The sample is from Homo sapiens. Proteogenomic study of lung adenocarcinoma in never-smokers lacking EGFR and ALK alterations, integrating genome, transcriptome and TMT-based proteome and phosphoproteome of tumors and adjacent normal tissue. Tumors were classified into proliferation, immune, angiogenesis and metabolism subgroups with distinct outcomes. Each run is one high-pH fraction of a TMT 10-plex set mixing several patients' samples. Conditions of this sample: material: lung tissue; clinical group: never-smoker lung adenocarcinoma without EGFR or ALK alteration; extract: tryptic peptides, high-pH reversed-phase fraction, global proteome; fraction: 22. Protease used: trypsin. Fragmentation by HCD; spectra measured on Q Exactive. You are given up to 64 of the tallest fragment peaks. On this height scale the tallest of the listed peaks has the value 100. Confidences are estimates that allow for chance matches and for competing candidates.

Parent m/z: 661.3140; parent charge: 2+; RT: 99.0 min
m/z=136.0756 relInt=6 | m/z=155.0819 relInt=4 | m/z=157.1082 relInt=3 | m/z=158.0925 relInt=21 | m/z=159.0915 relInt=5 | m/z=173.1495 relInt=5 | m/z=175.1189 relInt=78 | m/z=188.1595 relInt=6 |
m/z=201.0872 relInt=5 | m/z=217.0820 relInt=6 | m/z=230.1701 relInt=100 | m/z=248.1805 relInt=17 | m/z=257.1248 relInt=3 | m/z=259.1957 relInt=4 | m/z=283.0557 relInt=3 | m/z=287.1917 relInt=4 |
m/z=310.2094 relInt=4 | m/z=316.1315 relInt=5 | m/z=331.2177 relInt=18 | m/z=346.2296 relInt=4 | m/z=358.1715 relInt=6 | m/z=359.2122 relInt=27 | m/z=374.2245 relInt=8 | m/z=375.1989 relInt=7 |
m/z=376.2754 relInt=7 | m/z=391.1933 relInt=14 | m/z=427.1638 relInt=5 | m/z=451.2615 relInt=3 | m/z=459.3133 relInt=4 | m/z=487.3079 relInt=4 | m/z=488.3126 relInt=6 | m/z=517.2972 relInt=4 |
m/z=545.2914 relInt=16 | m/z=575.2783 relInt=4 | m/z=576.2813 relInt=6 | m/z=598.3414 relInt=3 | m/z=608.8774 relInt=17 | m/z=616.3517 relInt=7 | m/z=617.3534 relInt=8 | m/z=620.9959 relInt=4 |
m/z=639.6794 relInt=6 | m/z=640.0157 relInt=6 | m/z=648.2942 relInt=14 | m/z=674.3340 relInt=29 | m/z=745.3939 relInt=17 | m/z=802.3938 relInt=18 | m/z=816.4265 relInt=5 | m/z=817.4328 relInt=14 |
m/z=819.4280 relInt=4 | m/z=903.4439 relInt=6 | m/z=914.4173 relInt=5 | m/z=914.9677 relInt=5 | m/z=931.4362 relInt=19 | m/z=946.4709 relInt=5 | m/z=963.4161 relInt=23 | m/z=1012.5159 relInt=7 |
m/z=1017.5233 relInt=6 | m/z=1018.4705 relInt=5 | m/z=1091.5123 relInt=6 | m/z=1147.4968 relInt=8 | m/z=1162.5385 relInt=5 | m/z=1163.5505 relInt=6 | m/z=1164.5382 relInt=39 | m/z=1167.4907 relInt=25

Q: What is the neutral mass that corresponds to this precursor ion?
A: 1320.613 Da; that is (m/z − 1.00728) times 2.

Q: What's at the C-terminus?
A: R, arginine.

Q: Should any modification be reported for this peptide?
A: Yes, modified as follows: a TMT 6/10/11-plex tag on the N-terminus.

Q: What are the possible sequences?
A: [TMT6plex]-EWEQESER (0.99)

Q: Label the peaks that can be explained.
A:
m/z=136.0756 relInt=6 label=? | m/z=155.0819 relInt=4 label=? | m/z=157.1082 relInt=3 label=y1-H2O | m/z=158.0925 relInt=21 label=y1-NH3 | m/z=159.0915 relInt=5 label=imm(W) | m/z=173.1495 relInt=5 label=? | m/z=175.1189 relInt=78 label=y1 | m/z=188.1595 relInt=6 label=? |
m/z=201.0872 relInt=5 label=? | m/z=217.0820 relInt=6 label=int ES | m/z=230.1701 relInt=100 label=tag ion | m/z=248.1805 relInt=17 label=? | m/z=257.1248 relInt=3 label=? | m/z=259.1957 relInt=4 label=? | m/z=283.0557 relInt=3 label=? | m/z=287.1917 relInt=4 label=? |
m/z=310.2094 relInt=4 label=? | m/z=316.1315 relInt=5 label=int WE | m/z=331.2177 relInt=18 label=a1 | m/z=346.2296 relInt=4 label=? | m/z=358.1715 relInt=6 label=? | m/z=359.2122 relInt=27 label=b1 | m/z=374.2245 relInt=8 label=? | m/z=375.1989 relInt=7 label=? |
m/z=376.2754 relInt=7 label=? | m/z=391.1933 relInt=14 label=y3 | m/z=427.1638 relInt=5 label=? | m/z=451.2615 relInt=3 label=? | m/z=459.3133 relInt=4 label=? | m/z=487.3079 relInt=4 label=? | m/z=488.3126 relInt=6 label=? | m/z=517.2972 relInt=4 label=a2 |
m/z=545.2914 relInt=16 label=b2 | m/z=575.2783 relInt=4 label=? | m/z=576.2813 relInt=6 label=? | m/z=598.3414 relInt=3 label=? | m/z=608.8774 relInt=17 label=? | m/z=616.3517 relInt=7 label=? | m/z=617.3534 relInt=8 label=? | m/z=620.9959 relInt=4 label=? |
m/z=639.6794 relInt=6 label=? | m/z=640.0157 relInt=6 label=? | m/z=648.2942 relInt=14 label=y5 | m/z=674.3340 relInt=29 label=b3 | m/z=745.3939 relInt=17 label=? | m/z=802.3938 relInt=18 label=b4 | m/z=816.4265 relInt=5 label=? | m/z=817.4328 relInt=14 label=? |
m/z=819.4280 relInt=4 label=? | m/z=903.4439 relInt=6 label=a5 | m/z=914.4173 relInt=5 label=b5-NH3 | m/z=914.9677 relInt=5 label=? | m/z=931.4362 relInt=19 label=b5 | m/z=946.4709 relInt=5 label=? | m/z=963.4161 relInt=23 label=y7 | m/z=1012.5159 relInt=7 label=? |
m/z=1017.5233 relInt=6 label=? | m/z=1018.4705 relInt=5 label=b6 | m/z=1091.5123 relInt=6 label=? | m/z=1147.4968 relInt=8 label=? | m/z=1162.5385 relInt=5 label=? | m/z=1163.5505 relInt=6 label=? | m/z=1164.5382 relInt=39 label=? | m/z=1167.4907 relInt=25 label=?
Looks chimeric with: [TMT6plex]-GSLEEAEAER (2+), giving b2 374.2245, y3 375.1989, b3 487.3079, y5 575.2783, b4 616.3517, b5 745.3939, b6 816.4265